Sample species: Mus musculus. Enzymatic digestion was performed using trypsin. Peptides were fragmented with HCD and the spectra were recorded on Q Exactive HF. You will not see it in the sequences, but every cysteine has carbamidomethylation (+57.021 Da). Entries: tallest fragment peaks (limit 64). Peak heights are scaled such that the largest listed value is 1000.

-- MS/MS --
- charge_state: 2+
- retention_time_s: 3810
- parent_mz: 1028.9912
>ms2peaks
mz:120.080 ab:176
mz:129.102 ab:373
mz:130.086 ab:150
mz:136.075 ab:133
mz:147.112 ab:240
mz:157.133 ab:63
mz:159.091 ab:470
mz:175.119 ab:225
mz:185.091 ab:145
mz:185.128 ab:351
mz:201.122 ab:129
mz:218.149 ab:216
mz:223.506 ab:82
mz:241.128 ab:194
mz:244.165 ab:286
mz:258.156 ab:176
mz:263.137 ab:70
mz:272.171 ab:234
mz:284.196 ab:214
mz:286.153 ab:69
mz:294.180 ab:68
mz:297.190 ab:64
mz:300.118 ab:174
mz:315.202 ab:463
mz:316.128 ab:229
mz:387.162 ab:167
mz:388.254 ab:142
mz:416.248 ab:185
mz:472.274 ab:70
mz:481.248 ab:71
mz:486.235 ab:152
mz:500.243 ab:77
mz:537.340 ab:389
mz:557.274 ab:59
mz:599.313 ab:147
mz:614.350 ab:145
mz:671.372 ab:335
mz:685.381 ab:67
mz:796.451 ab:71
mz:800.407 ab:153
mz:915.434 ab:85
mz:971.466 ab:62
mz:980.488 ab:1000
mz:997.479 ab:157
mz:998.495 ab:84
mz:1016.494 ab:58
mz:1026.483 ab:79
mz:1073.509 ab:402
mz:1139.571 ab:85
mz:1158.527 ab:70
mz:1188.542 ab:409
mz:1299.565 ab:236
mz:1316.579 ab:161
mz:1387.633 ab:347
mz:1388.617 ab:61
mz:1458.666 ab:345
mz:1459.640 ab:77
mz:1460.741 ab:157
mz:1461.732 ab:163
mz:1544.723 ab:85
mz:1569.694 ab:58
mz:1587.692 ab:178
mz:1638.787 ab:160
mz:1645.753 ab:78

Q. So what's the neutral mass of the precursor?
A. It comes to 2055.968 Da, via (m/z − 1.00728) × 2.

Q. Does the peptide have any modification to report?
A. Yes, report deamidation on N9.

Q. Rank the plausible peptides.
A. LAVWEAAQN[Deamidated]GTDEGPEGLAK
Conf.: firm, 99%

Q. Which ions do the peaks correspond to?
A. y1-H2O at 129.102; y1-NH3 at 130.086; y1 at 147.112; a2 at 157.133; W immonium at 159.091; b2 at 185.128; y2-NH3 at 201.122; y2 at 218.149; b3 at 284.196; internal VW at 286.153; internal WE at 316.128; y4 at 388.254; internal AVWE at 486.235; y10-NH3^2 at 500.243; b5 at 599.313; y6 at 614.350; y7 at 671.372; y8 at 800.407; y9 at 915.434; y10 at 1016.494; y11 at 1073.509; y12 at 1188.542; y13-NH3 at 1299.565; y13 at 1316.579; y14 at 1387.633; y15 at 1458.666; y16-H2O at 1569.694; y16 at 1587.692

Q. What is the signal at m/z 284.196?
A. The m/z 284.196 peak is b3, meaning the first 3 residues (LAV), charge 1+.

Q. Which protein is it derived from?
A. Ubiquitin-associated protein 2 (Ubap2, Q91VX2), residues 212 to 231.

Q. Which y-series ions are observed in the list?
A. y1, y2, y4, y6, y7, y8, y9, y10, y11, y12, y13, y14, y15 and y16.